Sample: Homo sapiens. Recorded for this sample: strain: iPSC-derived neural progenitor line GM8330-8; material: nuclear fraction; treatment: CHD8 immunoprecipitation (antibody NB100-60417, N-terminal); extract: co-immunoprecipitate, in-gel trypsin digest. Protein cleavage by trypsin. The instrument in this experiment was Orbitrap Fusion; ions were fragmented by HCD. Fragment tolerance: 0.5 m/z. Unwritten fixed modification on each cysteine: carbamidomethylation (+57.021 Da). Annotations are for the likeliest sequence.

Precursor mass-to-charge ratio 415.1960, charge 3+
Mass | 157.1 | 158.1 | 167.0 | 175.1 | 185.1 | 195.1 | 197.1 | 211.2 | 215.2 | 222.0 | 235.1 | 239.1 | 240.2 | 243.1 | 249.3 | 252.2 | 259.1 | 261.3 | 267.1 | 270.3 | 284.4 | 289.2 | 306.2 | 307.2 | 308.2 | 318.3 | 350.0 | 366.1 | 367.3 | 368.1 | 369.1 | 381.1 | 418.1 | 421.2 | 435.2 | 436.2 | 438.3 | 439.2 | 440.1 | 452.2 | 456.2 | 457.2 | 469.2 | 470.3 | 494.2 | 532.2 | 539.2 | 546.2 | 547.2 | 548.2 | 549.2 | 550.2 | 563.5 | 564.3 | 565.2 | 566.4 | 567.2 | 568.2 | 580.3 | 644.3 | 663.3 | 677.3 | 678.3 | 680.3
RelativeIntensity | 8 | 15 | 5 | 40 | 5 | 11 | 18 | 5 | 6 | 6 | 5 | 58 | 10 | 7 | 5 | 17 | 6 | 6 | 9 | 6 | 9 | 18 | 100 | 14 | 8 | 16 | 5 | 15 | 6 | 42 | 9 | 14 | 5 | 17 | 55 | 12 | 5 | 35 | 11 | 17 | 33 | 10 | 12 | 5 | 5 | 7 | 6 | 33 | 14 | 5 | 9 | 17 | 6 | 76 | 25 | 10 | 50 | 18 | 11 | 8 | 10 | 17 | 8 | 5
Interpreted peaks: y1 (175.1), y2 (306.2), y3 (435.2), y4 (564.3), y5 (677.3), b2 (239.1), b3 (368.1), b4 (439.2), b5 (567.2), b5²⁺ (284.4), b6 (680.3), y1-H2O (157.1), y1-NH3 (158.1), y2-NH3 (289.2), y3-NH3 (418.1), y4-H2O (546.2), b4-H2O (421.2), a2 (211.2), b3 iso1 (369.1), y3 iso1 (436.2), b4 iso1 (440.1), y4 iso1 (565.2), b5 iso1 (568.2), y5 iso1 (678.3)
Top candidate: THEAQIQ[+0.9840]EMR
Confidence: 0.90
Modifications: deamidation on Q7
Chemical formula: C50H82N16O19S
Calculated monoisotopic mass: 1242.5663 Da
Mass error: -0.1 ppm
Intensity explained: 63%
Source protein: Myosin-9 (MYH9, P35579)
Location: 1182-1191
Organism: Homo sapiens
Measured neutral mass: 1242.566 Da
Order not fixed by the main ion series: T1-H2